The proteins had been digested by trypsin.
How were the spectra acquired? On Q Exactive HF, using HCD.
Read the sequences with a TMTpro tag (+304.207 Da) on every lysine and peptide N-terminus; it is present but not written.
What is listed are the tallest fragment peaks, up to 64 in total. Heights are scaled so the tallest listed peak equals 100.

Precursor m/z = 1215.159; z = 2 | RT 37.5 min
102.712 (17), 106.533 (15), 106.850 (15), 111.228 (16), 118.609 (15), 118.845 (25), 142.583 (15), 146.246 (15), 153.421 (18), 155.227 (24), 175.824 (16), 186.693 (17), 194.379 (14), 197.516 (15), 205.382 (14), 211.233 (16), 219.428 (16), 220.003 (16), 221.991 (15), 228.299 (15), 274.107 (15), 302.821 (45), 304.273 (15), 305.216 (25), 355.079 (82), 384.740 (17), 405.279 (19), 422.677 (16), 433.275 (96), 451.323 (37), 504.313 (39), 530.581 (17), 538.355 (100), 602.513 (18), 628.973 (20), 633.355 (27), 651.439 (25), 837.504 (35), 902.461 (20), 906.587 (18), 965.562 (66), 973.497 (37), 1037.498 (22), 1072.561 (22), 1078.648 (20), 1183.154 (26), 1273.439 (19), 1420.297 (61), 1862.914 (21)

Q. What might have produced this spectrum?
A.
#1 QAEM[Oxidation]EGAVQSIQGELSK, 99%

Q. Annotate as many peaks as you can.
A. intact tag at 305.216 | a1 at 405.279 | b1 at 433.275 | y1 at 451.323 | b2 at 504.313 | y2 at 538.355 | b3 at 633.355 | y3 at 651.439 | y5 at 837.504 | b6-CH4SO at 902.461 | y6 at 965.562 | b7-CH4SO at 973.497 | b7 at 1037.498 | b8-CH4SO at 1072.561 | y7 at 1078.648 | precursor-CH4SO++ at 1183.154